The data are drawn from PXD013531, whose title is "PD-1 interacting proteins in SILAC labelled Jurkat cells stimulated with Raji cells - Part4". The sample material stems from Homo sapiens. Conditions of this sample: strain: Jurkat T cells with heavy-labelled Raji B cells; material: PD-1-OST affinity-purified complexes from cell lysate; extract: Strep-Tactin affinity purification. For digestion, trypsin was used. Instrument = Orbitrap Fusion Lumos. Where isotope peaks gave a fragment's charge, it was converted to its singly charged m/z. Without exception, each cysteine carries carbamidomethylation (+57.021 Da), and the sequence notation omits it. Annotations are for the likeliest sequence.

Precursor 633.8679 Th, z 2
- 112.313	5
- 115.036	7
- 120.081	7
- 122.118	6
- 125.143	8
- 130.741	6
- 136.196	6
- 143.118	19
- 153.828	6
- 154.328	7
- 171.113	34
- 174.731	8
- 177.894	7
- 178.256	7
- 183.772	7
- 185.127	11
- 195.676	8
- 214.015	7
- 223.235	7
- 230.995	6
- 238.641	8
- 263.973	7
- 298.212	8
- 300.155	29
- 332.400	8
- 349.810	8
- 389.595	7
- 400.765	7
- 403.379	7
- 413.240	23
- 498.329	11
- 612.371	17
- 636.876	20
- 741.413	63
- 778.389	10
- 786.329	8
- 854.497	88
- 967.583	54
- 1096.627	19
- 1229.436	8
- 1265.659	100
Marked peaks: 185.127 is y1, 298.212 is y2, 498.329 is y4, 612.371 is y5, 741.413 is y6, 854.497 is y7, 967.583 is y8, 1096.627 is y9, 171.113 is b2, 300.155 is b3, 413.240 is b4, 143.118 is a2
Interpretation: GLELLENSLLR[Label:13C(6)15N(4)]
P(correct): 99%
Elemental formula: C49[13C]6H97N11[15N]4O18 | Precursor mass error: -0.5 ppm | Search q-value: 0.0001 | Protein: Glomulin (GLMN, Q92990) | Location: 335-345